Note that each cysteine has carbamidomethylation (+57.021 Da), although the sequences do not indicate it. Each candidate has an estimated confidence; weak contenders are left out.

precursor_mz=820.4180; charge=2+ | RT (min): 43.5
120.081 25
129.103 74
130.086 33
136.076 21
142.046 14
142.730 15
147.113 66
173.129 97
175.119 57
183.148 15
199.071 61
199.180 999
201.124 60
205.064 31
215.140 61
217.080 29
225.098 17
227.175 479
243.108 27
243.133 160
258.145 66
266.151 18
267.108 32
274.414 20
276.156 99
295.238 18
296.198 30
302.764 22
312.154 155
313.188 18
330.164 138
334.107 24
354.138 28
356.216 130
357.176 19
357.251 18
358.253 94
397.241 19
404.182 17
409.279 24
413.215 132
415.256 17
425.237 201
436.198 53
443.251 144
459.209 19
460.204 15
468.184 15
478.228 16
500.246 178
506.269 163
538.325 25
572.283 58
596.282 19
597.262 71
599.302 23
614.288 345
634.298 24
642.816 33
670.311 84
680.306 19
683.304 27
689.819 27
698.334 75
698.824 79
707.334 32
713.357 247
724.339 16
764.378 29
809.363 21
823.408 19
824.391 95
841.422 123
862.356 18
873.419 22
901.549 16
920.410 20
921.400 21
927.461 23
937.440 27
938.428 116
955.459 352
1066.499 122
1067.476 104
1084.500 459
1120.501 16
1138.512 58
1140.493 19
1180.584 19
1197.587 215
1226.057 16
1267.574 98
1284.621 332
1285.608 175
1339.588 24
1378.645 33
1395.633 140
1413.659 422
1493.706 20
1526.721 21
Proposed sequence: IIESLENQVNSHEK
Reliability: 99%
Lower-ranked matches: none close
PTMs: none
Formula: C69H114N20O26
Mass error: +0.1 ppm
Matched intensity: 83%
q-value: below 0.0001
Protein match: Muscle-specific protein 300 kDa (Msp300, M9MRD1)
Species: Drosophila melanogaster
Order not fixed by the main ion series: none
Interpreted peaks:
mz,ion
147.113,y1
276.156,y2
413.215,y3
500.246,y4
614.288,y5
713.357,y6
841.422,y7
955.459,y8
478.228,y8^2+
1084.500,y9
1197.587,y10
599.302,y10^2+
1284.621,y11
642.816,y11^2+
1413.659,y12
707.334,y12^2+
227.175,b2
356.216,b3
443.251,b4
1493.706,b13
129.103,y1-H2O
130.086,y1-NH3
258.145,y2-H2O
596.282,y5-H2O
597.262,y5-NH3
823.408,y7-H2O
824.391,y7-NH3
937.440,y8-H2O
938.428,y8-NH3
1066.499,y9-H2O
1067.476,y9-NH3
1267.574,y11-NH3
634.298,y11-NH3^2+
1395.633,y12-H2O
698.334,y12-H2O^2+
698.824,y12-NH3^2+
425.237,b4-H2O
538.325,b5-H2O
199.180,a2
415.256,a4
173.129,internal-SL-CO
199.071,internal-ES-H2O
201.124,internal-SL
215.140,internal-IE-CO
217.080,internal-ES
225.098,internal-SH
243.108,internal-NQ
243.133,internal-IE
267.108,internal-HE
312.154,internal-IES-H2O
330.164,internal-IES
354.138,internal-SHE
357.176,internal-LEN
459.209,internal-ESLE
468.184,internal-NSHE

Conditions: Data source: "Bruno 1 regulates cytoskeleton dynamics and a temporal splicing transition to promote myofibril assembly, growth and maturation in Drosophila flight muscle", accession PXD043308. This one is from Drosophila melanogaster. Peptides were produced with trypsin as the protease. MS2 spectra: HCD, acquired on Q Exactive HF.